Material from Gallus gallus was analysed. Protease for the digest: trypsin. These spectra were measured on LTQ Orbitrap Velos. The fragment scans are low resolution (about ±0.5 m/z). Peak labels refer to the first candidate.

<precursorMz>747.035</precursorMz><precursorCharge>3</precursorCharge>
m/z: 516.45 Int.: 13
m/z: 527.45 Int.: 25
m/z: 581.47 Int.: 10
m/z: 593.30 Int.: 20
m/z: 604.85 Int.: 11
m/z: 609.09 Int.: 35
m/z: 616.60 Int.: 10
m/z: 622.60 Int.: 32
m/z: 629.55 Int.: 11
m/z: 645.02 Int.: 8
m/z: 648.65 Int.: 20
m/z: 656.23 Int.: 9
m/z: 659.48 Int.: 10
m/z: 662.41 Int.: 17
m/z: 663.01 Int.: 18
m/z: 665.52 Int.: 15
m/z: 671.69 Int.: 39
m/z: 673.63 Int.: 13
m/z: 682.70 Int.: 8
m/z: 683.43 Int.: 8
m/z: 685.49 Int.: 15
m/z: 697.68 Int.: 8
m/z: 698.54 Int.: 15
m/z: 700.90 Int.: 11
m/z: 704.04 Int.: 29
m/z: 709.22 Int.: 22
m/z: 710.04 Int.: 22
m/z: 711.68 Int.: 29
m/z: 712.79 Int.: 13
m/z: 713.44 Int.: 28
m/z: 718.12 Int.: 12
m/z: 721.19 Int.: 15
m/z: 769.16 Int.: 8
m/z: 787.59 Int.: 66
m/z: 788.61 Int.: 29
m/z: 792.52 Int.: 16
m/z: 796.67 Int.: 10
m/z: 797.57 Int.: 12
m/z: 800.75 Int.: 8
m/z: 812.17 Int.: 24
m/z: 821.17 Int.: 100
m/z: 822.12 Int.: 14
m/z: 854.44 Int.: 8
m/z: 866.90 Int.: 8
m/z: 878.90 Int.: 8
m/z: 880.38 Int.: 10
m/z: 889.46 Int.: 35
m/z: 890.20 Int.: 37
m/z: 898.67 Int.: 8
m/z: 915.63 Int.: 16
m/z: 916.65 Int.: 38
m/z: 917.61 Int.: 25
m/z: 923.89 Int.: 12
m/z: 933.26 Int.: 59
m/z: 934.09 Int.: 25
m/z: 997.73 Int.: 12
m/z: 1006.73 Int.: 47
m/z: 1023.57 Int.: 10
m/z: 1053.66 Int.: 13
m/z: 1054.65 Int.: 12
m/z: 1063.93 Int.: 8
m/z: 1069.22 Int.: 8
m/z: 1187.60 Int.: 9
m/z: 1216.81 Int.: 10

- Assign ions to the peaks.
  516.45 = y_4, 629.55 = y_5 +I, 787.59 = y_7 +GT, 916.65 = y_8 +E, 1053.66 = y_9 +H, 527.45 = y_9++, 1216.81 = y_10 +Y, 609.09 = y_10++, 673.63 = y_11++ +E, 792.52 = y_13++ +TH, 821.17 = y_14++ +G, 889.46 = y_15++ +H, 933.26 = y_16++ +S, 622.60 = y_16+++, 1006.73 = y_17++ +F, 671.69 = y_17+++, 1023.57 = b_9, 662.41 = b_11++ +YH, 713.44 = y_6-NH3, 656.23 = b_6 or b_17+++, 788.61 = y_7 M+1, 917.61 = y_8 M+1

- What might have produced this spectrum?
  LNFSHGTHEYHEGTIKNVR
Estimated probability: 99%
Not ruled out: nothing close

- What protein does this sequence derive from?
  Pyruvate kinase PKM (PKM, P00548), residues 73 to 91; the same sequence is also encoded elsewhere (other genes: 1).

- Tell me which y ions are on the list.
  y4, y5, y7, y8, y9, y10, y11, y13, y14, y15, y16 and y17.

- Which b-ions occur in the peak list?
  b9 and b11.

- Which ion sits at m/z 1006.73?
  At m/z 1006.73 the ion is y_17++, which denotes the last 17 residues (FSHGTHEYHEGTIKNVR), charge 2+.